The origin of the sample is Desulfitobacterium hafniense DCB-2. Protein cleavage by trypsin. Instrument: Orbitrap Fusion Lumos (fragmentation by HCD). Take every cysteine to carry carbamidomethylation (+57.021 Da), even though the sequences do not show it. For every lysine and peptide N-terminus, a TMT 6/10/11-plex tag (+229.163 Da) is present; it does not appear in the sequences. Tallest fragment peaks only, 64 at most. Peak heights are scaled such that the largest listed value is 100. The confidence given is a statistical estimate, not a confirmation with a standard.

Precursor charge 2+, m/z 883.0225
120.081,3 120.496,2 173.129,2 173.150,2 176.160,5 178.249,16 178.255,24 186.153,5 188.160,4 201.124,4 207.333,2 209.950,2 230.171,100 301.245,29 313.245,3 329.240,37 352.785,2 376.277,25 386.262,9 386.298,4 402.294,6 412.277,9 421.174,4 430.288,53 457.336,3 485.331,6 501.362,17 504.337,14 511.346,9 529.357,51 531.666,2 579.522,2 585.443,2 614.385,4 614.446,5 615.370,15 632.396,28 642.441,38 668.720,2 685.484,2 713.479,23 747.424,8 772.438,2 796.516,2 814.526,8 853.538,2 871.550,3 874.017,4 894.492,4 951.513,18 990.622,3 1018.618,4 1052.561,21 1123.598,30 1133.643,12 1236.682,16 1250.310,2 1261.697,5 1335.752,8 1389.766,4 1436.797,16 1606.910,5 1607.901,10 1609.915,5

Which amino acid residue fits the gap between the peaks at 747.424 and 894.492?
The observed gap, 147.068, agrees with the residue mass of phenylalanine (F), 147.068.

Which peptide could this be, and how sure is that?
VTVIATGFDQQK
Probability correct: 99%
Runners-up: none in contention

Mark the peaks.
376.277 = y(1) +K; 504.337 = y(2) +Q; 632.396 = y(3) +Q; 747.424 = y(4) +D; 894.492 = y(5) +F; 951.513 = y(6) +G; 1052.561 = y(7) +T; 1123.598 = y(8) +A; 1236.682 = y(9) +I; 1335.752 = y(10) +V; 1436.797 = y(11) +T; 329.240 = b(1) +V; 430.288 = b(2) +T; 529.357 = b(3) +V; 642.441 = b(4) +I; 713.479 = b(5) +A; 814.526 = b(6) +T; 871.550 = b(7) +G; 1018.618 = b(8) +F; 1133.643 = b(9) +D; 1261.697 = b(10) +Q; 1389.766 = b(11) +Q; 614.385 = y(3)-18; 615.370 = y(3)-17; 412.277 = b(2)-18; 511.346 = b(3)-18; 796.516 = b(6)-18; 853.538 = b(7)-18; 301.245 = a(1); 402.294 = a(2); 501.362 = a(3); 614.446 = a(4); 685.484 = a(5); 990.622 = a(8); 874.017 = prec-18^2; 173.129 = int(TV-28); 201.124 = int(TV); 421.174 = int(TGFD); 120.081 = immonium F; 230.171 = intact tag